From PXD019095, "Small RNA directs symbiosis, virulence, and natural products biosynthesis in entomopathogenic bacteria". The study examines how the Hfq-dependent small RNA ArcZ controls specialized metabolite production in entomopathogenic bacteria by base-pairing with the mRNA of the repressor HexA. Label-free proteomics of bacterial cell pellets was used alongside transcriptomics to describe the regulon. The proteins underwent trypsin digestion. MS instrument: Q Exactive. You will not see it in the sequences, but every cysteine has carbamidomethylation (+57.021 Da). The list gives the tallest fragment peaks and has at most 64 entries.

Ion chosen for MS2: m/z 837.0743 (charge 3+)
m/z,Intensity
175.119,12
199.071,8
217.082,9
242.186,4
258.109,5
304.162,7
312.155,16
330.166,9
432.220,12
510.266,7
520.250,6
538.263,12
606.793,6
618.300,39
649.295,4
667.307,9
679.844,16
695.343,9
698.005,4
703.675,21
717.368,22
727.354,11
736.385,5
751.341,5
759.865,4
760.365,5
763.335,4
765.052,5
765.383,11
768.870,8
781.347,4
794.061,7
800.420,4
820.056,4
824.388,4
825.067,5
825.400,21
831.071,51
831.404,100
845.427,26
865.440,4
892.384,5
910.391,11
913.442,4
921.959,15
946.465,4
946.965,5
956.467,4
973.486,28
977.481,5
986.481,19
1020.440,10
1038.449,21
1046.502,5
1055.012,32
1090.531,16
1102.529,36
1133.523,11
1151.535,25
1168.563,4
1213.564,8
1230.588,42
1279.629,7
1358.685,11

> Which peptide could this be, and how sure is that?
  ESLAHENEQLKQEQQVWQER (99%)

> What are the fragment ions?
{"175.119": "y_1", "304.162": "y_2", "432.220": "y_3", "618.300": "y_4", "717.368": "y_5", "845.427": "y_6", "973.486": "y_7", "1102.529": "y_8", "1230.588": "y_9", "1358.685": "y_10", "679.844": "y_10++", "736.385": "y_11++", "800.420": "y_12++", "921.959": "y_14++", "986.481": "y_15++", "1055.012": "y_16++", "1090.531": "y_17++", "727.354": "y_17+++", "765.052": "y_18+++", "794.061": "y_19+++", "217.082": "b_2", "330.166": "b_3", "538.263": "b_5", "667.307": "b_6", "781.347": "b_7", "910.391": "b_8", "1038.449": "b_9", "1151.535": "b_10", "1279.629": "b_11", "768.870": "b_13++", "946.465": "b_16++", "956.467": "y_7-NH3", "1213.564": "y_9-NH3", "606.793": "y_9-H2O++", "913.442": "y_14-NH3++", "977.481": "y_15-H2O++", "1046.502": "y_16-NH3++", "199.071": "b_2-H2O", "312.155": "b_3-H2O", "520.250": "b_5-H2O", "649.295": "b_6-H2O", "763.335": "b_7-H2O", "892.384": "b_8-H2O", "1020.440": "b_9-H2O", "1133.523": "b_10-H2O", "695.343": "b_12-H2O++", "759.865": "b_13-H2O++", "824.388": "b_14-NH3++", "510.266": "a_5", "831.071": "prec-H2O+++", "831.404": "prec-NH3+++", "242.186": "int LK", "258.109": "int EQ", "760.365": "b_13-H2O++ M+1", "765.383": "y_18+++ M+1", "946.965": "b_16++ M+1"}